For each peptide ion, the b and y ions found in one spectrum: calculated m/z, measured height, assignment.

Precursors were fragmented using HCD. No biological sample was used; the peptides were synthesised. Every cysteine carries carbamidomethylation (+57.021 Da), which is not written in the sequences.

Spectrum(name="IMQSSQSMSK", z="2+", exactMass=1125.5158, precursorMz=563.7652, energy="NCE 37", peak_mz=np.array([147.113,234.145,245.132,365.185,373.190,452.217,580.276,667.308,754.340,882.399,1013.439]), height=np.array([177,430,200,265,57,549,139,390,999,486,397]), annotation=["y1","y2","b2","y3","b3","y4","y5","y6","y7","y8","y9"])

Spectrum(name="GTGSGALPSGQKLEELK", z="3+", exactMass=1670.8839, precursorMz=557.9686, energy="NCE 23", peak_mz=np.array([147.113,159.076,216.098,260.197,303.130,360.151,389.239,431.188,516.290,518.282,544.273,564.817,621.359,631.366,656.877,685.388,706.854,728.904,757.415,1031.573,1128.626]), height=np.array([11,179,8,50,56,12,3,4,9,5,9,332,215,3,136,466,4,213,999,3,54]), annotation=["y1","b2","b3","y2","b4","b5","y3","b6","y9^2+","y4","b7","y10^2+","y11^2+","y5","y12^2+","y13^2+","b15^2+","y14^2+","y15^2+","y9","y10"])

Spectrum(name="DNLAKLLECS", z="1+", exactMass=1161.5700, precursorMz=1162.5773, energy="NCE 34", peak_mz=np.array([230.077,266.081,343.161,395.123,414.198,508.207,542.293,621.291,655.377,749.386,768.461,820.423,897.504,933.507,1047.550,1057.535]), height=np.array([643,75,999,19,624,19,129,14,723,213,216,68,87,13,26,45]), annotation=["b2","y2","b3","y3","b4","y4","b5","y5","b6","y6","b7","y7","b8","y8","y9","b9"])

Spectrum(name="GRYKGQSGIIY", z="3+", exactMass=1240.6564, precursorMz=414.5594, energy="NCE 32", peak_mz=np.array([182.081,214.130,281.658,295.165,345.688,377.193,389.204,417.714,433.243,474.257,505.288,562.310,690.368,777.400,834.422,947.506]), height=np.array([999,67,17,42,62,62,35,190,68,114,93,82,161,43,290,195]), annotation=["y1","b2","b5^2+","y2","b6^2+","b3","b7^2+","b8^2+","y8^2+","b9^2+","b4","b5","b6","b7","b8","b9"])

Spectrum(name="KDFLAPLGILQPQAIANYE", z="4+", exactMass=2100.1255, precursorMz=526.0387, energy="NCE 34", peak_mz=np.array([148.060,244.129,311.124,504.282]), height=np.array([999,51,187,35]), annotation=["y1","b2","y2","b4"])

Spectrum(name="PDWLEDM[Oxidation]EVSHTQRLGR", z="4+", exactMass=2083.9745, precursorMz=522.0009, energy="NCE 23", peak_mz=np.array([213.087,351.869,399.166,434.249,443.895,477.765,482.237,512.250,525.251,527.299,562.946,591.821,624.972,641.293,663.315,722.852,756.320,787.373,843.915,1032.398]), height=np.array([541,70,208,85,412,999,264,260,471,643,362,535,907,311,599,317,340,373,114,195]), annotation=["b2","y9^3+","b3","y7^2+","y11^3+","y8^2+","y12^3+","b4","y13^3+","y9^2+","y14^3+","y10^2+","y15^3+","b5","y16^3+","y12^2+","b6","y13^2+","y14^2+","b8"])

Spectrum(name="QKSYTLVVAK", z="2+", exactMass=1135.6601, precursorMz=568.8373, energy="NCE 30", peak_mz=np.array([147.113,218.150,257.161,317.218,344.193,416.287,504.808,529.371,630.419,793.482,880.514,1008.609]), height=np.array([270,448,26,342,25,147,122,151,323,261,999,25]), annotation=["y1","y2","b2","y3","b3","y4","y9^2+","y5","y6","y7","y8","y9"])

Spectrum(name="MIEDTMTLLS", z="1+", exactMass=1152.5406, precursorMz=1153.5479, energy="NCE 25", peak_mz=np.array([374.174,489.201,590.249,721.290,822.337,935.421,1048.505]), height=np.array([92,143,327,321,760,999,494]), annotation=["b3","b4","b5","b6","b7","b8","b9"])

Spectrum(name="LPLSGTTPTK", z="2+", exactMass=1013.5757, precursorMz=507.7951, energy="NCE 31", peak_mz=np.array([147.113,211.144,248.160,324.228,345.213,402.727,411.260,446.261,451.253,547.309,604.330,691.362,804.446,901.499]), height=np.array([101,294,54,52,99,16,19,17,999,21,115,467,312,125]), annotation=["y1","b2","y2","b3","y3","y8^2+","b4","y4","y9^2+","y5","y6","y7","y8","y9"])